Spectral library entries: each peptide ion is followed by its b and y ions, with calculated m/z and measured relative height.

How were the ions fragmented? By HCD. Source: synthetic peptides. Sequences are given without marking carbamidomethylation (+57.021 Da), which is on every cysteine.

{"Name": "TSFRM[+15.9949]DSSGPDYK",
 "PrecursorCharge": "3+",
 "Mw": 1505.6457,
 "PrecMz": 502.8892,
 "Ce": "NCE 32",
 "ms2": [
  {"mz": 147.113, "intensity": 25, "assignment": "y1"},
  {"mz": 189.087, "intensity": 26, "assignment": "b2"},
  {"mz": 246.632, "intensity": 1, "assignment": "b4++"},
  {"mz": 261.632, "intensity": 9, "assignment": "y4++"},
  {"mz": 290.142, "intensity": 4, "assignment": "y5++"},
  {"mz": 310.176, "intensity": 100, "assignment": "y2"},
  {"mz": 320.150, "intensity": 1, "assignment": "b5++"},
  {"mz": 333.658, "intensity": 1, "assignment": "y6++"},
  {"mz": 377.663, "intensity": 4, "assignment": "b6++"},
  {"mz": 421.179, "intensity": 3, "assignment": "b7++"},
  {"mz": 425.203, "intensity": 7, "assignment": "y3"},
  {"mz": 522.256, "intensity": 21, "assignment": "y4"},
  {"mz": 579.277, "intensity": 32, "assignment": "y5"},
  {"mz": 586.256, "intensity": 9, "assignment": "y10++"},
  {"mz": 599.246, "intensity": 1, "assignment": "b11++"},
  {"mz": 639.292, "intensity": 1, "assignment": "b5"},
  {"mz": 659.790, "intensity": 63, "assignment": "y11++"},
  {"mz": 666.309, "intensity": 42, "assignment": "y6"},
  {"mz": 703.306, "intensity": 50, "assignment": "y12++"},
  {"mz": 753.341, "intensity": 15, "assignment": "y7"},
  {"mz": 754.319, "intensity": 12, "assignment": "b6"},
  {"mz": 841.351, "intensity": 5, "assignment": "b7"},
  {"mz": 868.368, "intensity": 4, "assignment": "y8"},
  {"mz": 928.383, "intensity": 5, "assignment": "b8"},
  {"mz": 985.404, "intensity": 5, "assignment": "b9"},
  {"mz": 1015.404, "intensity": 1, "assignment": "y9"}
]}

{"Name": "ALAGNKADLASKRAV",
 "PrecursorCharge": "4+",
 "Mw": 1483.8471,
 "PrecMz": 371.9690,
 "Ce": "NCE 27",
 "ms2": [
  {"mz": 118.086, "intensity": 1, "assignment": "y1"},
  {"mz": 185.128, "intensity": 17, "assignment": "b2"},
  {"mz": 189.123, "intensity": 1, "assignment": "y2"},
  {"mz": 237.163, "intensity": 1, "assignment": "y4++"},
  {"mz": 256.166, "intensity": 1, "assignment": "b3"},
  {"mz": 280.679, "intensity": 10, "assignment": "y5++"},
  {"mz": 316.198, "intensity": 11, "assignment": "y6++"},
  {"mz": 345.224, "intensity": 4, "assignment": "y3"},
  {"mz": 353.549, "intensity": 1, "assignment": "y10+++"},
  {"mz": 371.198, "intensity": 4, "assignment": "b8++"},
  {"mz": 372.740, "intensity": 28, "assignment": "y7++"},
  {"mz": 391.563, "intensity": 7, "assignment": "y11+++"},
  {"mz": 410.570, "intensity": 23, "assignment": "y12+++"},
  {"mz": 430.253, "intensity": 4, "assignment": "y8++"},
  {"mz": 434.249, "intensity": 100, "assignment": "y13+++"},
  {"mz": 465.772, "intensity": 14, "assignment": "y9++"},
  {"mz": 471.944, "intensity": 12, "assignment": "y14+++"},
  {"mz": 473.319, "intensity": 8, "assignment": "y4"},
  {"mz": 529.819, "intensity": 12, "assignment": "y10++"},
  {"mz": 560.352, "intensity": 34, "assignment": "y5"},
  {"mz": 586.841, "intensity": 7, "assignment": "y11++"},
  {"mz": 615.352, "intensity": 22, "assignment": "y12++"},
  {"mz": 631.389, "intensity": 17, "assignment": "y6"},
  {"mz": 650.870, "intensity": 14, "assignment": "y13++"},
  {"mz": 741.389, "intensity": 2, "assignment": "b8"},
  {"mz": 744.473, "intensity": 3, "assignment": "y7"},
  {"mz": 859.500, "intensity": 4, "assignment": "y8"},
  {"mz": 930.537, "intensity": 3, "assignment": "y9"}
]}

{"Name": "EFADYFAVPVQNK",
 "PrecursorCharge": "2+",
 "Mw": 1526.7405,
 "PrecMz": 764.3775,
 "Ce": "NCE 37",
 "ms2": [
  {"mz": 147.113, "intensity": 3, "assignment": "y1"},
  {"mz": 261.156, "intensity": 15, "assignment": "y2"},
  {"mz": 277.118, "intensity": 15, "assignment": "b2"},
  {"mz": 348.155, "intensity": 3, "assignment": "b3"},
  {"mz": 389.214, "intensity": 18, "assignment": "y3"},
  {"mz": 463.182, "intensity": 4, "assignment": "b4"},
  {"mz": 488.283, "intensity": 7, "assignment": "y4"},
  {"mz": 585.336, "intensity": 100, "assignment": "y5"},
  {"mz": 626.246, "intensity": 2, "assignment": "b5"},
  {"mz": 684.404, "intensity": 12, "assignment": "y6"},
  {"mz": 755.441, "intensity": 8, "assignment": "y7"},
  {"mz": 773.314, "intensity": 1, "assignment": "b6"},
  {"mz": 844.351, "intensity": 1, "assignment": "b7"},
  {"mz": 902.509, "intensity": 6, "assignment": "y8"},
  {"mz": 1065.573, "intensity": 1, "assignment": "y9"},
  {"mz": 1180.600, "intensity": 1, "assignment": "y10"},
  {"mz": 1251.637, "intensity": 1, "assignment": "y11"}
]}

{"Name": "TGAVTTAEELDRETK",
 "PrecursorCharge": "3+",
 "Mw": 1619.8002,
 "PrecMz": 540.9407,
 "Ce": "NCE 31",
 "ms2": [
  {"mz": 147.113, "intensity": 14, "assignment": "y1"},
  {"mz": 159.076, "intensity": 52, "assignment": "b2"},
  {"mz": 230.114, "intensity": 46, "assignment": "b3"},
  {"mz": 248.160, "intensity": 13, "assignment": "y2"},
  {"mz": 329.182, "intensity": 9, "assignment": "b4"},
  {"mz": 430.230, "intensity": 2, "assignment": "b5"},
  {"mz": 445.733, "intensity": 3, "assignment": "y7++"},
  {"mz": 510.254, "intensity": 5, "assignment": "y8++"},
  {"mz": 545.772, "intensity": 14, "assignment": "y9++"},
  {"mz": 596.296, "intensity": 31, "assignment": "y10++"},
  {"mz": 646.820, "intensity": 100, "assignment": "y11++"},
  {"mz": 648.331, "intensity": 9, "assignment": "y5"},
  {"mz": 696.354, "intensity": 51, "assignment": "y12++"},
  {"mz": 731.873, "intensity": 34, "assignment": "y13++"},
  {"mz": 760.384, "intensity": 41, "assignment": "y14++"},
  {"mz": 890.458, "intensity": 8, "assignment": "y7"},
  {"mz": 1019.500, "intensity": 7, "assignment": "y8"},
  {"mz": 1090.537, "intensity": 8, "assignment": "y9"},
  {"mz": 1191.585, "intensity": 5, "assignment": "y10"},
  {"mz": 1292.633, "intensity": 2, "assignment": "y11"}
]}

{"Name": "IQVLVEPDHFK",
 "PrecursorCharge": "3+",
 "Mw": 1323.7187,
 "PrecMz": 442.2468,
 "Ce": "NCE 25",
 "ms2": [
  {"mz": 147.113, "intensity": 4, "assignment": "y1"},
  {"mz": 216.124, "intensity": 2, "assignment": "y3++"},
  {"mz": 242.150, "intensity": 73, "assignment": "b2"},
  {"mz": 294.181, "intensity": 8, "assignment": "y2"},
  {"mz": 322.164, "intensity": 54, "assignment": "y5++"},
  {"mz": 341.218, "intensity": 42, "assignment": "b3"},
  {"mz": 386.685, "intensity": 3, "assignment": "y6++"},
  {"mz": 431.240, "intensity": 20, "assignment": "y3"},
  {"mz": 436.219, "intensity": 15, "assignment": "y7++"},
  {"mz": 454.302, "intensity": 29, "assignment": "b4"},
  {"mz": 492.761, "intensity": 21, "assignment": "y8++"},
  {"mz": 516.280, "intensity": 1, "assignment": "b9++"},
  {"mz": 542.295, "intensity": 25, "assignment": "y9++"},
  {"mz": 546.267, "intensity": 7, "assignment": "y4"},
  {"mz": 553.371, "intensity": 15, "assignment": "b5"},
  {"mz": 589.814, "intensity": 1, "assignment": "b10++"},
  {"mz": 606.325, "intensity": 5, "assignment": "y10++"},
  {"mz": 643.320, "intensity": 100, "assignment": "y5"},
  {"mz": 682.413, "intensity": 1, "assignment": "b6"},
  {"mz": 772.362, "intensity": 31, "assignment": "y6"},
  {"mz": 871.431, "intensity": 40, "assignment": "y7"},
  {"mz": 984.515, "intensity": 11, "assignment": "y8"},
  {"mz": 1083.583, "intensity": 1, "assignment": "y9"}
]}

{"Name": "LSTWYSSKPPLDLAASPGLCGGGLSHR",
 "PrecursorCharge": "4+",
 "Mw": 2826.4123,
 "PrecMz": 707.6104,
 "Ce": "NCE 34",
 "ms2": [
  {"mz": 175.119, "intensity": 18, "assignment": "y1"},
  {"mz": 200.109, "intensity": 1, "assignment": "y3++"},
  {"mz": 201.123, "intensity": 31, "assignment": "b2"},
  {"mz": 256.651, "intensity": 1, "assignment": "y4++"},
  {"mz": 285.161, "intensity": 8, "assignment": "y5++"},
  {"mz": 302.171, "intensity": 4, "assignment": "b3"},
  {"mz": 312.178, "intensity": 8, "assignment": "y2"},
  {"mz": 313.672, "intensity": 3, "assignment": "y6++"},
  {"mz": 342.183, "intensity": 8, "assignment": "y7++"},
  {"mz": 370.854, "intensity": 1, "assignment": "y11+++"},
  {"mz": 399.210, "intensity": 17, "assignment": "y3"},
  {"mz": 399.865, "intensity": 1, "assignment": "y12+++"},
  {"mz": 422.198, "intensity": 25, "assignment": "y8++"},
  {"mz": 478.740, "intensity": 5, "assignment": "y9++"},
  {"mz": 488.250, "intensity": 3, "assignment": "b4"},
  {"mz": 507.251, "intensity": 6, "assignment": "y10++"},
  {"mz": 512.294, "intensity": 4, "assignment": "y4"},
  {"mz": 555.777, "intensity": 100, "assignment": "y11++"},
  {"mz": 569.315, "intensity": 11, "assignment": "y5"},
  {"mz": 574.293, "intensity": 1, "assignment": "b10++"},
  {"mz": 599.293, "intensity": 23, "assignment": "y12++"},
  {"mz": 625.656, "intensity": 4, "assignment": "y19+++"},
  {"mz": 626.337, "intensity": 19, "assignment": "y6"},
  {"mz": 630.835, "intensity": 3, "assignment": "b11++"},
  {"mz": 634.812, "intensity": 4, "assignment": "y13++"},
  {"mz": 651.314, "intensity": 2, "assignment": "b5"},
  {"mz": 668.355, "intensity": 2, "assignment": "y20+++"},
  {"mz": 670.330, "intensity": 5, "assignment": "y14++"},
  {"mz": 683.358, "intensity": 62, "assignment": "y7"},
  {"mz": 697.365, "intensity": 1, "assignment": "y21+++"},
  {"mz": 726.376, "intensity": 4, "assignment": "y22+++"},
  {"mz": 726.872, "intensity": 3, "assignment": "y15++"},
  {"mz": 744.890, "intensity": 2, "assignment": "b13++"},
  {"mz": 780.730, "intensity": 2, "assignment": "y23+++"},
  {"mz": 784.386, "intensity": 3, "assignment": "y16++"},
  {"mz": 825.378, "intensity": 2, "assignment": "b7"},
  {"mz": 843.389, "intensity": 51, "assignment": "y8"},
  {"mz": 889.454, "intensity": 6, "assignment": "y18++"},
  {"mz": 937.981, "intensity": 19, "assignment": "y19++"},
  {"mz": 953.473, "intensity": 2, "assignment": "b8"},
  {"mz": 956.473, "intensity": 6, "assignment": "y9"},
  {"mz": 1013.495, "intensity": 14, "assignment": "y10"},
  {"mz": 1110.547, "intensity": 39, "assignment": "y11"},
  {"mz": 1197.579, "intensity": 12, "assignment": "y12"},
  {"mz": 1268.616, "intensity": 6, "assignment": "y13"},
  {"mz": 1339.654, "intensity": 3, "assignment": "y14"}
]}

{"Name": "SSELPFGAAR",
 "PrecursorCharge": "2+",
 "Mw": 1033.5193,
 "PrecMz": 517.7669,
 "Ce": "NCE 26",
 "ms2": [
  {"mz": 175.071, "intensity": 6, "assignment": "b2"},
  {"mz": 175.119, "intensity": 1, "assignment": "y1"},
  {"mz": 246.156, "intensity": 1, "assignment": "y2"},
  {"mz": 261.145, "intensity": 1, "assignment": "y5++"},
  {"mz": 304.114, "intensity": 30, "assignment": "b3"},
  {"mz": 309.672, "intensity": 14, "assignment": "y6++"},
  {"mz": 317.193, "intensity": 1, "assignment": "y3"},
  {"mz": 366.214, "intensity": 4, "assignment": "y7++"},
  {"mz": 374.215, "intensity": 3, "assignment": "y4"},
  {"mz": 417.198, "intensity": 11, "assignment": "b4"},
  {"mz": 430.735, "intensity": 1, "assignment": "y8++"},
  {"mz": 474.251, "intensity": 1, "assignment": "y9++"},
  {"mz": 514.251, "intensity": 1, "assignment": "b5"},
  {"mz": 521.283, "intensity": 4, "assignment": "y5"},
  {"mz": 618.336, "intensity": 100, "assignment": "y6"},
  {"mz": 661.319, "intensity": 1, "assignment": "b6"},
  {"mz": 718.341, "intensity": 1, "assignment": "b7"},
  {"mz": 731.420, "intensity": 9, "assignment": "y7"},
  {"mz": 789.378, "intensity": 1, "assignment": "b8"},
  {"mz": 860.462, "intensity": 6, "assignment": "y8"}
]}

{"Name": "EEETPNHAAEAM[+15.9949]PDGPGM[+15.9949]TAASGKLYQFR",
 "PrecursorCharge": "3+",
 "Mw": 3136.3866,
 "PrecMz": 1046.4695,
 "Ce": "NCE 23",
 "ms2": [
  {"mz": 175.119, "intensity": 4, "assignment": "y1"},
  {"mz": 259.092, "intensity": 2, "assignment": "b2"},
  {"mz": 322.187, "intensity": 4, "assignment": "y2"},
  {"mz": 388.135, "intensity": 3, "assignment": "b3"},
  {"mz": 450.246, "intensity": 5, "assignment": "y3"},
  {"mz": 489.183, "intensity": 5, "assignment": "b4"},
  {"mz": 499.775, "intensity": 3, "assignment": "y8++"},
  {"mz": 535.293, "intensity": 4, "assignment": "y9++"},
  {"mz": 570.812, "intensity": 5, "assignment": "y10++"},
  {"mz": 590.249, "intensity": 2, "assignment": "b11++"},
  {"mz": 613.309, "intensity": 9, "assignment": "y4"},
  {"mz": 621.336, "intensity": 4, "assignment": "y11++"},
  {"mz": 663.767, "intensity": 3, "assignment": "b12++"},
  {"mz": 694.853, "intensity": 3, "assignment": "y12++"},
  {"mz": 726.393, "intensity": 9, "assignment": "y5"},
  {"mz": 771.890, "intensity": 15, "assignment": "y14++"},
  {"mz": 800.401, "intensity": 100, "assignment": "y15++"},
  {"mz": 837.337, "intensity": 7, "assignment": "b7"},
  {"mz": 875.355, "intensity": 2, "assignment": "b17++"},
  {"mz": 906.441, "intensity": 52, "assignment": "y17++"},
  {"mz": 908.374, "intensity": 8, "assignment": "b8"},
  {"mz": 911.510, "intensity": 8, "assignment": "y7"},
  {"mz": 948.872, "intensity": 3, "assignment": "b18++"},
  {"mz": 979.412, "intensity": 5, "assignment": "b9"},
  {"mz": 979.959, "intensity": 6, "assignment": "y18++"},
  {"mz": 998.542, "intensity": 11, "assignment": "y8"},
  {"mz": 1015.477, "intensity": 12, "assignment": "y19++"},
  {"mz": 1069.579, "intensity": 13, "assignment": "y9"},
  {"mz": 1079.998, "intensity": 5, "assignment": "y20++"},
  {"mz": 1108.454, "intensity": 5, "assignment": "b10"},
  {"mz": 1115.517, "intensity": 10, "assignment": "y21++"},
  {"mz": 1140.616, "intensity": 6, "assignment": "y10"},
  {"mz": 1151.036, "intensity": 9, "assignment": "y22++"},
  {"mz": 1179.491, "intensity": 5, "assignment": "b11"},
  {"mz": 1219.565, "intensity": 3, "assignment": "y23++"},
  {"mz": 1241.664, "intensity": 5, "assignment": "y11"},
  {"mz": 1263.050, "intensity": 3, "assignment": "b25++"},
  {"mz": 1325.113, "intensity": 8, "assignment": "y25++"},
  {"mz": 1326.527, "intensity": 18, "assignment": "b12"},
  {"mz": 1344.581, "intensity": 3, "assignment": "b26++"},
  {"mz": 1538.606, "intensity": 17, "assignment": "b14"},
  {"mz": 1595.628, "intensity": 2, "assignment": "b15"}
]}

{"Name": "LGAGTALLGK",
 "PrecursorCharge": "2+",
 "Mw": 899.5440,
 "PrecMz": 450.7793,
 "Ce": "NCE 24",
 "ms2": [
  {"mz": 147.113, "intensity": 1, "assignment": "y1"},
  {"mz": 171.113, "intensity": 41, "assignment": "b2"},
  {"mz": 204.134, "intensity": 11, "assignment": "y2"},
  {"mz": 242.150, "intensity": 12, "assignment": "b3"},
  {"mz": 299.171, "intensity": 3, "assignment": "b4"},
  {"mz": 301.697, "intensity": 1, "assignment": "y6++"},
  {"mz": 317.218, "intensity": 7, "assignment": "y3"},
  {"mz": 365.727, "intensity": 4, "assignment": "y8++"},
  {"mz": 394.237, "intensity": 1, "assignment": "y9++"},
  {"mz": 400.219, "intensity": 1, "assignment": "b5"},
  {"mz": 430.302, "intensity": 4, "assignment": "y4"},
  {"mz": 471.256, "intensity": 2, "assignment": "b6"},
  {"mz": 501.340, "intensity": 9, "assignment": "y5"},
  {"mz": 584.340, "intensity": 4, "assignment": "b7"},
  {"mz": 602.387, "intensity": 10, "assignment": "y6"},
  {"mz": 659.409, "intensity": 43, "assignment": "y7"},
  {"mz": 697.424, "intensity": 2, "assignment": "b8"},
  {"mz": 730.446, "intensity": 58, "assignment": "y8"},
  {"mz": 754.446, "intensity": 1, "assignment": "b9"},
  {"mz": 787.467, "intensity": 100, "assignment": "y9"}
]}

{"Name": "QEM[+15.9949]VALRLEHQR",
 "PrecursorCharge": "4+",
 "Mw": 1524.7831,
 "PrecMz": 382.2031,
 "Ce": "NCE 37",
 "ms2": [
  {"mz": 175.119, "intensity": 69, "assignment": "y1"},
  {"mz": 220.622, "intensity": 14, "assignment": "y3++"},
  {"mz": 258.108, "intensity": 1, "assignment": "b2"},
  {"mz": 303.178, "intensity": 54, "assignment": "y2"},
  {"mz": 317.854, "intensity": 3, "assignment": "y7+++"},
  {"mz": 341.533, "intensity": 14, "assignment": "y8+++"},
  {"mz": 341.685, "intensity": 3, "assignment": "y5++"},
  {"mz": 405.144, "intensity": 1, "assignment": "b3"},
  {"mz": 419.736, "intensity": 13, "assignment": "y6++"},
  {"mz": 440.236, "intensity": 34, "assignment": "y3"},
  {"mz": 451.231, "intensity": 2, "assignment": "b11+++"},
  {"mz": 476.278, "intensity": 53, "assignment": "y7++"},
  {"mz": 511.796, "intensity": 100, "assignment": "y8++"},
  {"mz": 561.331, "intensity": 28, "assignment": "y9++"},
  {"mz": 569.279, "intensity": 12, "assignment": "y4"},
  {"mz": 682.363, "intensity": 18, "assignment": "y5"},
  {"mz": 957.519, "intensity": 1, "assignment": "b8"}
]}

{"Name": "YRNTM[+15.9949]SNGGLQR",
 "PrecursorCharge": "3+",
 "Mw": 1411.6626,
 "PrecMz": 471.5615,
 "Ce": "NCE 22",
 "ms2": [
  {"mz": 152.092, "intensity": 1, "assignment": "y2++"},
  {"mz": 175.119, "intensity": 9, "assignment": "y1"},
  {"mz": 208.634, "intensity": 3, "assignment": "y3++"},
  {"mz": 237.145, "intensity": 2, "assignment": "y4++"},
  {"mz": 265.656, "intensity": 6, "assignment": "y5++"},
  {"mz": 268.135, "intensity": 9, "assignment": "b4++"},
  {"mz": 303.178, "intensity": 23, "assignment": "y2"},
  {"mz": 320.172, "intensity": 3, "assignment": "b2"},
  {"mz": 322.677, "intensity": 7, "assignment": "y6++"},
  {"mz": 341.652, "intensity": 40, "assignment": "b5++"},
  {"mz": 366.193, "intensity": 6, "assignment": "y7++"},
  {"mz": 385.169, "intensity": 14, "assignment": "b6++"},
  {"mz": 416.262, "intensity": 15, "assignment": "y3"},
  {"mz": 434.215, "intensity": 6, "assignment": "b3"},
  {"mz": 439.711, "intensity": 2, "assignment": "y8++"},
  {"mz": 442.190, "intensity": 19, "assignment": "b7++"},
  {"mz": 470.701, "intensity": 20, "assignment": "b8++"},
  {"mz": 473.283, "intensity": 33, "assignment": "y4"},
  {"mz": 499.211, "intensity": 2, "assignment": "b9++"},
  {"mz": 530.305, "intensity": 100, "assignment": "y5"},
  {"mz": 535.262, "intensity": 24, "assignment": "b4"},
  {"mz": 555.753, "intensity": 3, "assignment": "b10++"},
  {"mz": 619.783, "intensity": 1, "assignment": "b11++"},
  {"mz": 625.307, "intensity": 3, "assignment": "y11++"},
  {"mz": 644.347, "intensity": 26, "assignment": "y6"},
  {"mz": 682.298, "intensity": 28, "assignment": "b5"},
  {"mz": 731.379, "intensity": 34, "assignment": "y7"},
  {"mz": 769.330, "intensity": 12, "assignment": "b6"},
  {"mz": 878.415, "intensity": 1, "assignment": "y8"},
  {"mz": 883.373, "intensity": 4, "assignment": "b7"},
  {"mz": 997.416, "intensity": 3, "assignment": "b9"}
]}

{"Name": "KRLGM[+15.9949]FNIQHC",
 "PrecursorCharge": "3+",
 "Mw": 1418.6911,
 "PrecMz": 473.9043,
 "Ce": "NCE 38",
 "ms2": [
  {"mz": 179.048, "intensity": 57, "assignment": "y1"},
  {"mz": 228.158, "intensity": 4, "assignment": "b4++"},
  {"mz": 285.203, "intensity": 6, "assignment": "b2"},
  {"mz": 301.676, "intensity": 2, "assignment": "b5++"},
  {"mz": 316.107, "intensity": 100, "assignment": "y2"},
  {"mz": 375.210, "intensity": 5, "assignment": "b6++"},
  {"mz": 398.287, "intensity": 2, "assignment": "b3"},
  {"mz": 432.231, "intensity": 7, "assignment": "b7++"},
  {"mz": 444.166, "intensity": 10, "assignment": "y3"},
  {"mz": 455.309, "intensity": 12, "assignment": "b4"},
  {"mz": 488.773, "intensity": 2, "assignment": "b8++"},
  {"mz": 557.250, "intensity": 11, "assignment": "y4"},
  {"mz": 602.344, "intensity": 14, "assignment": "b5"},
  {"mz": 749.413, "intensity": 5, "assignment": "b6"},
  {"mz": 818.361, "intensity": 2, "assignment": "y6"},
  {"mz": 863.456, "intensity": 6, "assignment": "b7"},
  {"mz": 976.540, "intensity": 2, "assignment": "b8"}
]}

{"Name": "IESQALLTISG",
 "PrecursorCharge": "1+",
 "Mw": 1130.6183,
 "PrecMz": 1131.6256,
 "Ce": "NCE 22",
 "ms2": [
  {"mz": 243.134, "intensity": 1, "assignment": "b2"},
  {"mz": 330.166, "intensity": 1, "assignment": "b3"},
  {"mz": 377.203, "intensity": 1, "assignment": "y4"},
  {"mz": 458.225, "intensity": 3, "assignment": "b4"},
  {"mz": 490.287, "intensity": 3, "assignment": "y5"},
  {"mz": 529.262, "intensity": 24, "assignment": "b5"},
  {"mz": 603.371, "intensity": 9, "assignment": "y6"},
  {"mz": 642.346, "intensity": 90, "assignment": "b6"},
  {"mz": 674.408, "intensity": 5, "assignment": "y7"},
  {"mz": 755.430, "intensity": 100, "assignment": "b7"},
  {"mz": 802.467, "intensity": 3, "assignment": "y8"},
  {"mz": 856.477, "intensity": 78, "assignment": "b8"},
  {"mz": 889.499, "intensity": 4, "assignment": "y9"},
  {"mz": 969.562, "intensity": 90, "assignment": "b9"},
  {"mz": 1056.594, "intensity": 46, "assignment": "b10"}
]}

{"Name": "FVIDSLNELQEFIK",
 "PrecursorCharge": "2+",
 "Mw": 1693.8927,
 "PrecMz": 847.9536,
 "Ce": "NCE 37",
 "ms2": [
  {"mz": 147.113, "intensity": 23, "assignment": "y1"},
  {"mz": 247.144, "intensity": 100, "assignment": "b2"},
  {"mz": 260.197, "intensity": 16, "assignment": "y2"},
  {"mz": 360.228, "intensity": 5, "assignment": "b3"},
  {"mz": 407.265, "intensity": 28, "assignment": "y3"},
  {"mz": 475.255, "intensity": 5, "assignment": "b4"},
  {"mz": 536.308, "intensity": 30, "assignment": "y4"},
  {"mz": 562.287, "intensity": 3, "assignment": "b5"},
  {"mz": 664.366, "intensity": 24, "assignment": "y5"},
  {"mz": 777.451, "intensity": 23, "assignment": "y6"},
  {"mz": 906.493, "intensity": 12, "assignment": "y7"},
  {"mz": 918.457, "intensity": 2, "assignment": "b8"},
  {"mz": 1020.536, "intensity": 24, "assignment": "y8"},
  {"mz": 1133.620, "intensity": 9, "assignment": "y9"},
  {"mz": 1220.652, "intensity": 14, "assignment": "y10"},
  {"mz": 1335.679, "intensity": 17, "assignment": "y11"},
  {"mz": 1448.763, "intensity": 11, "assignment": "y12"}
]}